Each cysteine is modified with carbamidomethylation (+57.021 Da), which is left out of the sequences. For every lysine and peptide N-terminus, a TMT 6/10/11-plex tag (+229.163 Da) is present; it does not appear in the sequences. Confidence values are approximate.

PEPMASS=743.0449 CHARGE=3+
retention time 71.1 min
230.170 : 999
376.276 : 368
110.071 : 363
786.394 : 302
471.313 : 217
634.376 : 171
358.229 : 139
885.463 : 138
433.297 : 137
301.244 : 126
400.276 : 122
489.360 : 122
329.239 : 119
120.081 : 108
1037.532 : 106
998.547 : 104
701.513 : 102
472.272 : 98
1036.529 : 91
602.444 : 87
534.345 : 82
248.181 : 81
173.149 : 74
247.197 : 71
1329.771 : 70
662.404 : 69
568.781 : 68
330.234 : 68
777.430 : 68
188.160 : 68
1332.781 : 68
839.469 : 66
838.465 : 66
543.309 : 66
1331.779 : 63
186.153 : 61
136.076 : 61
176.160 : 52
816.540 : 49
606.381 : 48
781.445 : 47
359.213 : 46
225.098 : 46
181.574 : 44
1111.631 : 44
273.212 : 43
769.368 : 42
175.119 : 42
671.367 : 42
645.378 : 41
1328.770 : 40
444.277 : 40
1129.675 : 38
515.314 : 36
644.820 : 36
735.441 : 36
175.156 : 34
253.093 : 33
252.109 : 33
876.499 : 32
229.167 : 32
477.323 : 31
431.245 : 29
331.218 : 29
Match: VAAYFGM[+15.9949]DHNVDQTGK
Chance of being right: 99%
Mods: oxidation on M7
Formula: C92[13C]8H153N23[15N]2O30S
Error: -0.7 ppm
Intensity explained: 56%
Cleavages seen: 12 of 15
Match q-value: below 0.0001
Source protein: R3H domain-containing protein 2 (R3hdm2, Q80TM6)
Location: 207-222
Protein's organism: Mus musculus
Order taken from the database: M7-N10
Peaks accounted for:
  110.071 immonium H
  120.081 immonium F
  136.076 immonium Y
  230.170 tag ion
  301.244 a1
  329.239 b1
  376.276 y1
  400.276 b2
  433.297 y2
  471.313 b3
  534.345 y3
  606.381 a4
  634.376 b4
  645.378 y4-NH3
  662.404 y4
  777.430 y5
  781.445 b5
  838.465 b6
  839.469 b6 M+1
  876.499 y6
  1036.529 b8-CH4SO
  1037.532 b8-CH4SO M+1
Apparently also in the isolation window: QNAQDVLLK [z=2] - b2 472.272, y2 489.360, b3 543.309, y3 602.444, b4 671.367, y4 701.513, b5 786.394, y5 816.540, b6 885.463, b7 998.547, b8 1111.631, y8 1129.675

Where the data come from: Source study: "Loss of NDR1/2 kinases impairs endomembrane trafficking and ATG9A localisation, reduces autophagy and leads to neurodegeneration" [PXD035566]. Sample origin: Mus musculus. The digestion used trypsin. Peptides were fragmented with HCD and the spectra were recorded on Orbitrap Eclipse.